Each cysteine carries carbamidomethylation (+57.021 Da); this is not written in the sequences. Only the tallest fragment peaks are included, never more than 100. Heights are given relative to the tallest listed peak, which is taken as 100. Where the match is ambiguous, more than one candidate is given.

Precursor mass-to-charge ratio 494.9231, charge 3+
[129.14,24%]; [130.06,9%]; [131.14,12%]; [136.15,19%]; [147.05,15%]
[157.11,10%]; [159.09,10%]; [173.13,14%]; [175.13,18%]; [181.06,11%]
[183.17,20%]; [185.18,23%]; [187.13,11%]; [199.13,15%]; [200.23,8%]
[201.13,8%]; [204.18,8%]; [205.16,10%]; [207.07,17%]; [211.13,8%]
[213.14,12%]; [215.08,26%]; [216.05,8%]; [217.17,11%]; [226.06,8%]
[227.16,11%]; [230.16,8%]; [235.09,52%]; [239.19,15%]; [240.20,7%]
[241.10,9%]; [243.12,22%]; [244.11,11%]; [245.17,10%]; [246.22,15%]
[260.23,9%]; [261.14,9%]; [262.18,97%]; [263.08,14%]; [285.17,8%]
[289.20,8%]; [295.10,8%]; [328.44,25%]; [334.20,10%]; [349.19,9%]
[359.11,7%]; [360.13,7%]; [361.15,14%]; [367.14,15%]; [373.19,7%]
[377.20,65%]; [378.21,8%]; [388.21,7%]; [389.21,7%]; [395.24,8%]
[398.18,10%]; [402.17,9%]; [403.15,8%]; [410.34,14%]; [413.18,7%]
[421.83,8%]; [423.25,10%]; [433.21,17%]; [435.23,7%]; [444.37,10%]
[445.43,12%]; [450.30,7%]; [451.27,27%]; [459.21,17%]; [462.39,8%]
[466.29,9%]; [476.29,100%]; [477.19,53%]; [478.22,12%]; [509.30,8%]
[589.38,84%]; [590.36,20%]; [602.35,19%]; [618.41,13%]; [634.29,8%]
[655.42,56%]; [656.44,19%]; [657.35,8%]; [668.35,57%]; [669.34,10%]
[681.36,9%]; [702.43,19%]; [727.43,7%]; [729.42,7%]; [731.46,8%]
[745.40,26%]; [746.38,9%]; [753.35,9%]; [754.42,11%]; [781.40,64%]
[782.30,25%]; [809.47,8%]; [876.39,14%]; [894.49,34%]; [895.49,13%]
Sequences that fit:
#1 THQEGDILLVN(+0.98)SR (almost certain)
PTMs: deamidation on N11
Elemental formula: C62H103N19O23
Precursor mass error: +0.0 ppm
Matched intensity: 40%
Cleavages seen: 9 of 12
From protein: Lysine-rich nucleolar protein 1 (Knop1, Q9Z2Q2)
Position in protein: 222-234
Organism: Mus musculus
Assignments:
476.29 → y4
262.18 → y2
589.38 → y5
377.20 → y3
781.40 → b7
668.35 → b6
894.49 → b8
782.30 → b7 M+1
590.36 → y5 M+1
702.43 → y6
175.13 → y1
459.21 → y4-NH3
239.19 → b2
367.14 → b3
895.49 → b8 M+1
669.34 → b6 M+1
157.11 → y1-H2O
349.19 → b3-H2O
211.13 → a2
378.21 → y3 M+1
360.13 → y3-NH3
359.11 → y3-H2O

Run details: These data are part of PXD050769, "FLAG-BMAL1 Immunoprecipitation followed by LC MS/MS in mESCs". Source species: Mus musculus. Sample details: strain: embryonic stem cells; material: nuclear extract; genotype: FLAG-BMAL1 expressing; treatment: anti-FLAG immunoprecipitation; extract: anti-FLAG pull-down, on-bead tryptic digest. Enzymatic digestion was performed using trypsin. Run on LTQ Orbitrap, fragmented with HCD. Fragment m/z values are accurate only to about 0.5.